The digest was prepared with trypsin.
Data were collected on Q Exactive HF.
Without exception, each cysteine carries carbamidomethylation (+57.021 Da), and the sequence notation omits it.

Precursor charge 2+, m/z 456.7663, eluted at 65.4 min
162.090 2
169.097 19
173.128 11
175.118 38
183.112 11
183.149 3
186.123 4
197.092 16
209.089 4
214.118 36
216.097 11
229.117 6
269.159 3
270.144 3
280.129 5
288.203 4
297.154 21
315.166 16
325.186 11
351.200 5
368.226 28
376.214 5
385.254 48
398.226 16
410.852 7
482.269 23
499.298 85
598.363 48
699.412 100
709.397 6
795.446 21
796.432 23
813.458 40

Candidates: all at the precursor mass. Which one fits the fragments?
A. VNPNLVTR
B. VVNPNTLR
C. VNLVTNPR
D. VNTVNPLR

Choice D, VNTVNPLR. b and y ions that find a matching peak: 4 for A, 3 for B, 4 for C and 9 for D.

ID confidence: 0.99
Annotated peaks: 175.118 -> y1+, 288.203 -> y2+, 385.254 -> y3+, 499.298 -> y4+, 598.363 -> y5+, 699.412 -> y6+, 813.458 -> y7+, 214.118 -> b2+, 315.166 -> b3+, 368.226 -> y3-NH3+, 482.269 -> y4-NH3+, 795.446 -> y7-H2O+, 796.432 -> y7-NH3+, 398.226 -> y7-H2O++, 197.092 -> b2-NH3+, 297.154 -> b3-H2O+, 186.123 -> a2+, 216.097 -> int NT, 325.186 -> int NPL